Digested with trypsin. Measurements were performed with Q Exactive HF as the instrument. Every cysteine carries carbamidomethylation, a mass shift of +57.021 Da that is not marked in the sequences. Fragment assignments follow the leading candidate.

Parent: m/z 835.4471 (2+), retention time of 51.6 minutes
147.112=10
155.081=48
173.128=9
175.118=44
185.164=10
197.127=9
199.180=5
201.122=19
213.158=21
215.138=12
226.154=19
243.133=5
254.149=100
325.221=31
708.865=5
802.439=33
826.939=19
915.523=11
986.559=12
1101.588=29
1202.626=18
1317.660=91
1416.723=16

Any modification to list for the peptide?
No modification to report.

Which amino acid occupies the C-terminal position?
Arginine, symbol R.

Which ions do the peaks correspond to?
y1 175.12
y8 802.44
y9 915.52
y10 986.56
y11 1101.59
y12 1202.63
y13 1317.66
y14 1416.72
y14(2+) 708.87
b2 155.08
b3 254.15
a3 226.15
int(PV) 197.13
int(IT) 215.14

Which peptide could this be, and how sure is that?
{"GPVVDTDAITAEVVAGR": "very likely"}

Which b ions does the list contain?
b2 and b3.

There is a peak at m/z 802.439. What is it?
The peak at m/z 802.439 comes from y8, that is, the last 8 residues (TAEVVAGR), charge 1+.

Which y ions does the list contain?
y1, y8, y9, y10, y11, y12, y13 and y14.

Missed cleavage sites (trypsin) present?
None present.